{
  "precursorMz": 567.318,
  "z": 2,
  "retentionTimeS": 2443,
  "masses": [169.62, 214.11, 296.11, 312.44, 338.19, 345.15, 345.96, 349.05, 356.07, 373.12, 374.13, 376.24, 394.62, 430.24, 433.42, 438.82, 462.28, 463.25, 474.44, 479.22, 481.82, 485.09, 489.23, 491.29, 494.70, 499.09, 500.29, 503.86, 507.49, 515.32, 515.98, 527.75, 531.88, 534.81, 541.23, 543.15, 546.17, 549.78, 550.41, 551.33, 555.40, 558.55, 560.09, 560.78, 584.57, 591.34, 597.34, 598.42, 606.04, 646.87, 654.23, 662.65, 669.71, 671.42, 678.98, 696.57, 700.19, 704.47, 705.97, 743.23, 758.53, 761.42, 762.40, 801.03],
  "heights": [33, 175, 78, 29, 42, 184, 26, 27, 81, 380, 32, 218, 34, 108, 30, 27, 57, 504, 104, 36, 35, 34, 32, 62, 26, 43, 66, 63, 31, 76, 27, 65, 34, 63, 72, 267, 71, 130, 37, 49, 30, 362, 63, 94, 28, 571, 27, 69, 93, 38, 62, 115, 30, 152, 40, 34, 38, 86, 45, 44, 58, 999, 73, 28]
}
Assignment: WWGLQSK[TMT6plex], high
Mods: a TMT 6/10/11-plex tag on K7
Monoisotopic mass: 1132.6232 Da
Bond coverage: 6 of 6
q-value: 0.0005
Residues whose order the peaks leave open: none
Ions assigned: 345.15 = a2; 356.07 = b2-NH3; 373.12 = b2; 374.13 = b2 iso1; 376.24 = y1; 430.24 = b3; 463.25 = y2; 474.44 = y6++; 543.15 = b4; 558.55 = precursor-H2O++; 591.34 = y3; 654.23 = b5-NH3; 671.42 = b5; 704.47 = y4; 761.42 = y5; 762.40 = y5 iso1

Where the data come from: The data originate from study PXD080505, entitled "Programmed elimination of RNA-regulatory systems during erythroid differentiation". The study's record names Homo sapiens and Mus musculus. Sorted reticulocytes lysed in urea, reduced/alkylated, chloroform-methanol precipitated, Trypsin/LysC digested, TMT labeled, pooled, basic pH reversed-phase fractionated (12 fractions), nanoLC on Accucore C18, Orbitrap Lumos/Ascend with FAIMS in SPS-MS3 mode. Sample details: material: sorted blood reticulocytes; method: TMT multiplexed, SPS-MS3 with FAIMS; fraction: BPRP fraction 02. The digesting enzyme was trypsin. Peptides were fragmented with CID. Fragments were measured at unit resolution, so match them within 0.5 m/z.